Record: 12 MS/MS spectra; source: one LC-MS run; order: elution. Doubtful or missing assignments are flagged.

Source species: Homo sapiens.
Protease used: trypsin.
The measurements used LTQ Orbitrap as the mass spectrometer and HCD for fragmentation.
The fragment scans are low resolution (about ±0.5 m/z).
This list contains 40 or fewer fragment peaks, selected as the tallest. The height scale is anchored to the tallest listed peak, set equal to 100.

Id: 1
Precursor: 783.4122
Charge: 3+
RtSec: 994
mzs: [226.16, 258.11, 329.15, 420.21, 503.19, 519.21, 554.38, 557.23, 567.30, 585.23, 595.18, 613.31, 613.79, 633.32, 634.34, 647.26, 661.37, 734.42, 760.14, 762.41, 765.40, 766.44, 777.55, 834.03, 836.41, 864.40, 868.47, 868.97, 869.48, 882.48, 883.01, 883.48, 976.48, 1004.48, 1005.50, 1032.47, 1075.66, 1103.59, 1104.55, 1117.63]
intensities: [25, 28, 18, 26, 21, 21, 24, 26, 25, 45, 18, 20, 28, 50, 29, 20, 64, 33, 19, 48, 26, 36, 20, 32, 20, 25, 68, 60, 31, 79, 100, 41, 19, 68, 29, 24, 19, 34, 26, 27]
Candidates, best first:
1. SSTATHPPGPAVQLNKTPS(fo)SSKK - 0.10
2. SSTATHPPGPAVQLNKTPSS(fo)SKK - 0.10
3. SSTATHPPGPAVQLNKTPSSS(fo)KK - 0.10
4. SSTATHPPGPAVQLNKT(fo)PSSSKK - 0.05
Same sequence; the site is what is uncertain.
Marked peaks under the best match: y17 2+ (882.48) | y9 or b11 (1004.48) | y6 (661.37) | y7 (762.41) | b6 (585.23) | b12 (1103.59) | y16 2+ (834.03) | b3-H2O or y2-NH3 (258.11) | y10 (1117.63) | b12 13C (1104.55) | a5 (420.21) | a6 (557.23) | b6-H2O (567.30) | b11 2+ or y9 2+ (503.19) | p-H2O 3+ (777.55) | b9 (836.41) | b4-H2O (329.15)

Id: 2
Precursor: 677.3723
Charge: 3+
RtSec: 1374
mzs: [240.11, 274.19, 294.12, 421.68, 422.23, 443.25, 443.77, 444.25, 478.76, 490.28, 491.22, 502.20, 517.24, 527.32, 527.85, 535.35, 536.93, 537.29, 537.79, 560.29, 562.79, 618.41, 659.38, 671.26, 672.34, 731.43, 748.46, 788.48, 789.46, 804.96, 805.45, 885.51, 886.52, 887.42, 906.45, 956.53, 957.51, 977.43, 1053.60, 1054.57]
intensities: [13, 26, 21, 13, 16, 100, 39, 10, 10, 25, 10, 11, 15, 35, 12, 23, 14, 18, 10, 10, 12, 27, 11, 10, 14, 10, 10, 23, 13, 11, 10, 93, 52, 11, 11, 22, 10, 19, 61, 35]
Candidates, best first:
1. (fo)-HQKIIEEAPAPGIKSEVR - 0.85
Theoretical neutral mass: 2029.0956 Da | Intensity explained: 77% | Order not shown by the fragments: H1-Q2, I5-E7, S15-E16, V17-R18
Marked peaks: y8 2+ (443.25) | y8 (885.51) | y10 (1053.60) | y8 13C (886.52) | y10 13C (1054.57) | y10 2+ (527.32) | y5 (618.41) | y2 (274.19) | y4 (490.28) | b4 (535.35) | y7 (788.48) | y9 (956.53) | b2 (294.12) | b8 (977.43) | b3 (422.23) | b4-H2O (517.24) | y7 13C (789.46) | y11 2+ (562.79) | y15 2+ (804.96) | b7 (906.45) | y9 13C (957.51) | y6 (731.43) | y9 2+ (478.76) | y14 2+ (748.46) | y4 13C (491.22)

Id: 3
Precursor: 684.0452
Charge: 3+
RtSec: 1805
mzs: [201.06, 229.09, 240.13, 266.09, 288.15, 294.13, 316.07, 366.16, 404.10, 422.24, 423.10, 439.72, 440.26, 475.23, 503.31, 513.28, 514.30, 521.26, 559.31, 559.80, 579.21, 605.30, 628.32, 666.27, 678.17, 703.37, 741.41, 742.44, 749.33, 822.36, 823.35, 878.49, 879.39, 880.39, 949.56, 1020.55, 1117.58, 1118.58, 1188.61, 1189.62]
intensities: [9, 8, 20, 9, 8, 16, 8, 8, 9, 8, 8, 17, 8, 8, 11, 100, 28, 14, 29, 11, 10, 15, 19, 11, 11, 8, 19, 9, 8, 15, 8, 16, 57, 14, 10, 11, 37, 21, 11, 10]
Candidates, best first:
1. (fo)-HQKVVEIAPAAHLDPQLR - 0.80
2. HQK(fo)VVEIAPAAHLDPQLR - 0.05
Same sequence; the site is what is uncertain.
Marked peaks under the best match: y4 (513.28) | y16 2+ (879.39) | y10 (1117.58) | y10 2+ (559.31) | y4 13C (514.30) | y10 13C (1118.58) | y5 (628.32) | y6 (741.41) | y7 2+ (439.72) | y7 (878.49) | b2 (294.13) | b4 (521.26) | y9 (1020.55) | b4-H2O (503.31) | y11 (1188.61) | p-H2O 3+ (678.17) | y8 (949.56) | y11 13C (1189.62) | b3-H2O (404.10) | a2 (266.09) | y6 13C (742.44) | y8 2+ or b13 3+ (475.23) | b6 (749.33) | b13-NH3 2+ or b13-H2O 2+ (703.37) | y2 (288.15) | b6-H2O 2+ (366.16) | b3 (422.24)

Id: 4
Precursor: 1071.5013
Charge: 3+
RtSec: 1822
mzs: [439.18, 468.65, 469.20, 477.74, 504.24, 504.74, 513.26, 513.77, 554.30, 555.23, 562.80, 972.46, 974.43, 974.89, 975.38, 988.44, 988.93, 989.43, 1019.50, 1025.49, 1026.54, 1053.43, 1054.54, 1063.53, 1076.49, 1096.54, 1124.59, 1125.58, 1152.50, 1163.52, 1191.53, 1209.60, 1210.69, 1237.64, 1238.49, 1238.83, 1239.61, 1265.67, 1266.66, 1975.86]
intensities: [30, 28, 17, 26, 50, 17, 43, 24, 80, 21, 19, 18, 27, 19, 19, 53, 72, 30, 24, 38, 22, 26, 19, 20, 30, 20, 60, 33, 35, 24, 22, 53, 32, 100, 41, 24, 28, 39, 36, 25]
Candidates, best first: unknown

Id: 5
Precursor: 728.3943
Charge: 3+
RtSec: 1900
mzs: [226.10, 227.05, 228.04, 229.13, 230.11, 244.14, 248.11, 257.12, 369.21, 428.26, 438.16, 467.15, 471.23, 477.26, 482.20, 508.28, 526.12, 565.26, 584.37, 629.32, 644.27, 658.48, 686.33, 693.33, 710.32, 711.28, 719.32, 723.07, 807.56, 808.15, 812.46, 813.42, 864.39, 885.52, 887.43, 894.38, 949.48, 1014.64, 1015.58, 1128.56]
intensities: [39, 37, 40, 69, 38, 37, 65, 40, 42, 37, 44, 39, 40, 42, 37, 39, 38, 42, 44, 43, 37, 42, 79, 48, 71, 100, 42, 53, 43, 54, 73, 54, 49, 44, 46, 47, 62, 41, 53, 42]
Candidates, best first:
1. KGVEGLIDIENPN(deam)RVAQTTK - 0.50
2. KGVEGLIDIEN(deam)PNRVAQTTK - 0.25
Same sequence; the site is what is uncertain.
Marked peaks under the best match: y12 2+ (686.33) | b8 (812.46) | y2 (248.11) | y9 (1015.58) | y16 2+ (885.52) | b6 (584.37) | y4 (477.26) | y10 2+ (565.26) | b5 (471.23) | a3 (257.12)

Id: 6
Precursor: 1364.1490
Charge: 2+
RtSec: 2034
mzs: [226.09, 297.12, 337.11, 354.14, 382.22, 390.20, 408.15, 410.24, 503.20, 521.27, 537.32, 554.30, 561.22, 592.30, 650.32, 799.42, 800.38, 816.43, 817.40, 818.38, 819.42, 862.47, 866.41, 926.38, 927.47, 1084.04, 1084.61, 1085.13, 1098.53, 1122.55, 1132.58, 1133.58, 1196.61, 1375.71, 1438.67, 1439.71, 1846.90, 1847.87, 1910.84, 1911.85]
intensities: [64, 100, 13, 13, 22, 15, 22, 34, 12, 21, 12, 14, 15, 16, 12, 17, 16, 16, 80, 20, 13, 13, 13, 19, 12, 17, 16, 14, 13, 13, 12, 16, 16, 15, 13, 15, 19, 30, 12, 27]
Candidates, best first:
1. VM(ox)SNLVEHNGVLESEAGQPQALGSSGT - 0.90
Theoretical neutral mass: 2726.2817 Da | Intensity explained: 36% | Termini: one end was not made by the enzyme | Order not shown by the fragments: V1-L5, V6-H8, N9-V11, L12-E13, S14-Q18, P19-Q20, G23-T27
Marked peaks: y9 (817.40) | y5 (408.15) | y6 (521.27) | y9 13C (818.38) | b8 (926.38) | y9-H2O (799.42) | y22 2+ (1084.04) | b11 (1196.61) | y7 (592.30) | y5-H2O (390.20) | b13 13C (1439.71) | b5 (561.22) | b13 (1438.67) | y6-H2O (503.20) | b18 (1910.84)

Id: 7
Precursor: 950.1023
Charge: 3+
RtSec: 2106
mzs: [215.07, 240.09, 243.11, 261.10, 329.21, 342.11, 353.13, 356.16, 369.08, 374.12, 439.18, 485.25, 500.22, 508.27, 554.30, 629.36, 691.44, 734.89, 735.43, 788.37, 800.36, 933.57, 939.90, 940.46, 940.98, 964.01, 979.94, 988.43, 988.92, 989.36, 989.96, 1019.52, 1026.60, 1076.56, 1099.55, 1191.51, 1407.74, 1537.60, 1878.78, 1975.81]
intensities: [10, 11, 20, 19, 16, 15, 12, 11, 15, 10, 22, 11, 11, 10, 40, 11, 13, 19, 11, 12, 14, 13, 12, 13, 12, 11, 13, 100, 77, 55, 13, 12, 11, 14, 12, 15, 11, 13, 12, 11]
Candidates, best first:
1. EMLESAVLPPEDMSQS(fo)GPSGSHPQGPR - 0.35
Marked peaks: y19 2+ (988.43) | y5 (554.30) | y4-H2O (439.18) | b2-H2O (243.11) | b2 (261.10) | y3 (329.21) | y12 (1191.51) | y11 (1076.56) | y6 (691.44) | y15 (1537.60) | y18 2+ (939.90) | y10 (1019.52) | y18 (1878.78) | b3-H2O (356.16) | b18 2+ (964.01) | b4-H2O (485.25) | y19 (1975.81) | b3 (374.12)

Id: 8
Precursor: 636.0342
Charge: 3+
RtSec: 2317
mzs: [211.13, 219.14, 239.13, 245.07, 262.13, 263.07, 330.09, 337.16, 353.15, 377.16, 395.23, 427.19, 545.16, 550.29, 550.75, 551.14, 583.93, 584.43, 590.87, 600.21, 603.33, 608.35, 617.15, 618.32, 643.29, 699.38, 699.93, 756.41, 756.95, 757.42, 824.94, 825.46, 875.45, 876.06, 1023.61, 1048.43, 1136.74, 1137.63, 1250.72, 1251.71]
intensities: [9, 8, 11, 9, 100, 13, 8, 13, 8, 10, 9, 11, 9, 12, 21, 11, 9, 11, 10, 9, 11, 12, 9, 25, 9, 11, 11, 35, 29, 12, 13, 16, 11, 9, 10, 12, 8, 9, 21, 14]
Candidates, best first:
1. GVTHNIALLREVIIN(deam)SR - 0.98
Theoretical neutral mass: 1905.0796 Da | Intensity explained: 44% | Order not shown by the fragments: I6-L9, R10-V12, S16-R17
Marked peaks: y2 (262.13) | y13 2+ (756.41) | y9 2+ or y14 3+ (550.75) | y14 2+ (825.46) | y5 (603.33) | y15 2+ (875.45) | y12 2+ (699.38) | y3 (377.16) | y2-NH3 (245.07) | y11 2+ or b12-H2O 2+ (643.29) | y16 3+ (617.15) | b4 (395.23) | y8 3+ (330.09)

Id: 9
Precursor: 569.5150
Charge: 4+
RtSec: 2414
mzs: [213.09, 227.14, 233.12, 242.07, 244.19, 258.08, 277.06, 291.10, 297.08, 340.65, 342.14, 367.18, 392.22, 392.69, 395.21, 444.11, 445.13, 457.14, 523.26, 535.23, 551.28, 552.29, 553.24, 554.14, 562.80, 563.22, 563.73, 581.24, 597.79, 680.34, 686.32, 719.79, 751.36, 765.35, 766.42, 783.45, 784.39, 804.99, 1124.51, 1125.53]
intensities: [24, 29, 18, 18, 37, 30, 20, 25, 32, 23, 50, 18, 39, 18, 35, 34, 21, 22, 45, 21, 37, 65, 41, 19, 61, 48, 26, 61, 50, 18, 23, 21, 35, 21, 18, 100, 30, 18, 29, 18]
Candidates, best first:
1. (fo)-HMFHVAWVDPEDPYKGYR - 0.85
Theoretical neutral mass: 2274.0317 Da | Intensity explained: 49% | Order not shown by the fragments: H1-M2, W7-D9, P10-D12, G16-R18
Marked peaks: y6 (783.45) | b4 (581.24) | y9 2+ (562.80) | y4 (523.26) | y6 2+ (392.22) | y3 (395.21) | b6 (751.36) | b3 (444.11) | b2 (297.08) | y6 13C (784.39) | y9 (1124.51) | b4 2+ (291.10) | y5 (686.32) | b5 2+ (340.65) | y6-H2O (765.35) | y9 13C (1125.53) | b5 or b11-H2O 2+ (680.34)

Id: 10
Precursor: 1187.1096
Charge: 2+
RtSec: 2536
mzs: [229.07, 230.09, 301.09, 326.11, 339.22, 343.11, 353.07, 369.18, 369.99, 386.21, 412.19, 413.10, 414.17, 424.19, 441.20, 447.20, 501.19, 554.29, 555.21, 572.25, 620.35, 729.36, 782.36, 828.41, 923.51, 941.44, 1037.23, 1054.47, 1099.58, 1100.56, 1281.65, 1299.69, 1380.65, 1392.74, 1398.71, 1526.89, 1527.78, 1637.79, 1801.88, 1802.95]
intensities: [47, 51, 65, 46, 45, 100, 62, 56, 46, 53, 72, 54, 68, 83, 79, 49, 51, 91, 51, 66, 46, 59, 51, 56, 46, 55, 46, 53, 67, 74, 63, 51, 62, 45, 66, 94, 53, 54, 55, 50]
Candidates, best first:
1. LDNASAFQGAVISPHYDS(fo)LLVK - 0.20
2. LDNASAFQGAVISPHYDSLLVK(fo) - 0.10
Same sequence; the site is what is uncertain.
Marked peaks under the best match: b3 (343.11) | y14 (1526.89) | b6-H2O (554.29) | b4 (414.17) | y9 (1099.58) | b6 (572.25) | y12 (1398.71) | y15 2+ (828.41) | y16 (1801.88) | a4 (386.21) | y14 13C (1527.78) | y11 (1299.69) | b5 (501.19) | y16 13C (1802.95) | b2 (229.07) | b3-NH3 (326.11)

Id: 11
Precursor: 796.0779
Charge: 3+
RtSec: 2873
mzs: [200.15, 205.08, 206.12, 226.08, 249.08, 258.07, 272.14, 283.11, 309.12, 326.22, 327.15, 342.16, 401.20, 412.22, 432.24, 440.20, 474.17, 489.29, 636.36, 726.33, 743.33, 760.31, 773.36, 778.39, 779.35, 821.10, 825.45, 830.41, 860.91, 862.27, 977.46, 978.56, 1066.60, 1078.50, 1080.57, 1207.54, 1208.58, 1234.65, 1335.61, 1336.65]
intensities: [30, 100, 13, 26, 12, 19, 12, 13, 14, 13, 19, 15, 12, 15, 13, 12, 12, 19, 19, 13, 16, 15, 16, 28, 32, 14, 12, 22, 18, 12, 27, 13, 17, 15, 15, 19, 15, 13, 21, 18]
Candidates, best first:
1. N(deam)LPAGTLAAQLQETFGHFGSLGR - 0.65
2. NLPAGTLAAQLQ(deam)ETFGHFGSLGR - 0.10
3. NLPAGTLAAQ(deam)LQETFGHFGSLGR - 0.10
Same sequence; the site is what is uncertain.
Marked peaks under the best match: b15 2+ (779.35) | y9 (977.46) | y8 (830.41) | y12 (1335.61) | y11 (1207.54) | y3-H2O (327.15) | y6 (636.36) | y5 (489.29) | y12 13C (1336.65) | y7 (773.36) | y10 (1078.50) | y11 13C (1208.58) | b3-NH3 (309.12) | y9 13C (978.56) | y4 (432.24) | b3 (326.22)

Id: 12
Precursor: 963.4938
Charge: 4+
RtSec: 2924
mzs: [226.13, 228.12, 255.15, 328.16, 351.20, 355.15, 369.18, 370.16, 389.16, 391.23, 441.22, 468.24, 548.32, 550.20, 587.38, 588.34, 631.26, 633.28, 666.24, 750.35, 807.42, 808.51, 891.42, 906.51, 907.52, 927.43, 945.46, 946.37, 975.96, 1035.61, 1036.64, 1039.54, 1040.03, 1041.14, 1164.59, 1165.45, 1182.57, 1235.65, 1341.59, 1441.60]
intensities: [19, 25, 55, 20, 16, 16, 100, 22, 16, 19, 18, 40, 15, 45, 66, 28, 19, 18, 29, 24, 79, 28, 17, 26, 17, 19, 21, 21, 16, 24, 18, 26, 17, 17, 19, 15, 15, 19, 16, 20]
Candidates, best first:
1. (fo)-ILNVPQELYEKGYVKDVDDGLQAAEEVGYPVMIK - 0.40
Marked peaks: b3 (369.18) | y7 (807.42) | y5 (587.38) | b2 (255.15) | b4 (468.24) | y7 13C (808.51) | y5 13C (588.34) | y8 (906.51) | y9 (1035.61) | y6 (750.35) | b3 13C (370.16) | y10 (1164.59) | y11 (1235.65) | y3 (391.23) | y9 13C (1036.64) | y8 13C (907.52) | b3-H2O (351.20) | b5-NH3 (548.32) | y10 13C (1165.45)